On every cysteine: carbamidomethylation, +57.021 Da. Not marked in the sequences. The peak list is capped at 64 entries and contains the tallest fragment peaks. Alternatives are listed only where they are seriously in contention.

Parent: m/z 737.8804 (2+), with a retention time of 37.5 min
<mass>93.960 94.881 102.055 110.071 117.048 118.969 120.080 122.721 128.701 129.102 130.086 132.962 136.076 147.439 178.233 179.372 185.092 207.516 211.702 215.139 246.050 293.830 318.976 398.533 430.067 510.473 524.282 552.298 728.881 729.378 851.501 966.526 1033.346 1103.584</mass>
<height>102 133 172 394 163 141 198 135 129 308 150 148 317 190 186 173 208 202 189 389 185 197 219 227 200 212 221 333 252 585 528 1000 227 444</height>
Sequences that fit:
1) EIEHDITIFTTR [probable]
Mods: none
Bonds covered: 4 of 11
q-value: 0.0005
Protein match: Leucine--tRNA ligase (leuS, A0A2M8MBA4)
Precursor neutral mass: 1473.746 Da
Order taken from the database: E1-E3, I6-I8, F9-R12
Peaks accounted for:
966.53: y8
851.50: y7
1103.58: y9
110.07: immonium H
215.14: a2
552.30: y9²⁺
728.88: parent-H2O²⁺
524.28: y4
120.08: immonium F
102.06: a1

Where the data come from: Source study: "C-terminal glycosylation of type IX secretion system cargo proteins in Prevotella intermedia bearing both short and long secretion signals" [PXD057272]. Biological source: Prevotella intermedia ATCC 25611 = DSM 20706. Conditions of this sample: strain: ATCC 25611; medium: brain-heart infusion and tryptic soy broth with hemin, vitamin K and cysteine; time: 24 h growth. The digesting enzyme was trypsin. Acquisition instrument: Orbitrap Fusion Lumos.